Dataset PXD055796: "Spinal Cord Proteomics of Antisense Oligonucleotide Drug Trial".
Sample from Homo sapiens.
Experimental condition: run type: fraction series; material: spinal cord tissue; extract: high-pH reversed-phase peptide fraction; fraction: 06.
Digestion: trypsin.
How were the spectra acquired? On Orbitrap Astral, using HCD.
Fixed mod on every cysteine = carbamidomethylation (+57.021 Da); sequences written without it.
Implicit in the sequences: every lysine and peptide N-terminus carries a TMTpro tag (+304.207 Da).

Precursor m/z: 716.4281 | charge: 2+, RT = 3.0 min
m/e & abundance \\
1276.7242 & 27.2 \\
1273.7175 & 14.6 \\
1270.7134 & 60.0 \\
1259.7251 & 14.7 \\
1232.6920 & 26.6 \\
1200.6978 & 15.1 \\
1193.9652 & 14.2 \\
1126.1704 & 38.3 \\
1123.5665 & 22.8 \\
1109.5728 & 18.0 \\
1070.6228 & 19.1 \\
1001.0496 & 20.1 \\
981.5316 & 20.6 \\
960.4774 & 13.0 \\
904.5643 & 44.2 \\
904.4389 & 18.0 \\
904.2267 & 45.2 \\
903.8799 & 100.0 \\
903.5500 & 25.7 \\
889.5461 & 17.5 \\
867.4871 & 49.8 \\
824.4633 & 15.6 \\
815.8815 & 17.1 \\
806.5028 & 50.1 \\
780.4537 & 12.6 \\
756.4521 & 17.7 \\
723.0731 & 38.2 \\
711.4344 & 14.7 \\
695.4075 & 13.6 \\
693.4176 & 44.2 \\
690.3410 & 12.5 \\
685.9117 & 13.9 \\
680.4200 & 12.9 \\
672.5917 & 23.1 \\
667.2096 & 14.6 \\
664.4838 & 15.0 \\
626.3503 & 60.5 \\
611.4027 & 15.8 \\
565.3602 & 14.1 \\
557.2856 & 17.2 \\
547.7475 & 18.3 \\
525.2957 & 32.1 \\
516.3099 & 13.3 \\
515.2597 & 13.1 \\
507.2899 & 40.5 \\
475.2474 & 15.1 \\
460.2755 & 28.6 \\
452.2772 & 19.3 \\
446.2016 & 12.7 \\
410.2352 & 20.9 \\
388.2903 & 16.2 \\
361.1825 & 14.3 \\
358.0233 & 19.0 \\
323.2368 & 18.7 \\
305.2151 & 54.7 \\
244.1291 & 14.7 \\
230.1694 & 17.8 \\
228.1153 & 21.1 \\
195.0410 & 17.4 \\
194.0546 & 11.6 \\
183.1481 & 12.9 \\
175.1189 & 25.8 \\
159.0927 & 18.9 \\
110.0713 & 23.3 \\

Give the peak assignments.
tag ion = 305.22, b2-H2O = 507.29, b2 = 525.30, y2 = 565.36, b3 = 626.35, y3 = 693.42, y4 = 806.50, b5 = 867.49, y5-H2O = 889.55, b6 = 981.53, y6 = 1070.62

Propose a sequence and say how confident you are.
GYTLQNK
Estimated confidence: 0.98
Lower-ranked matches: -

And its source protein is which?
Dedicator of cytokinesis protein 5 (DOCK5, Q9H7D0), residues 47 to 53.

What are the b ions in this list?
b2, b3, b5 and b6.

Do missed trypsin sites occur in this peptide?
There are none.

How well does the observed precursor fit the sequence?
Using the theoretical m/z of 716.4262, one obtains an error of +2.6 ppm.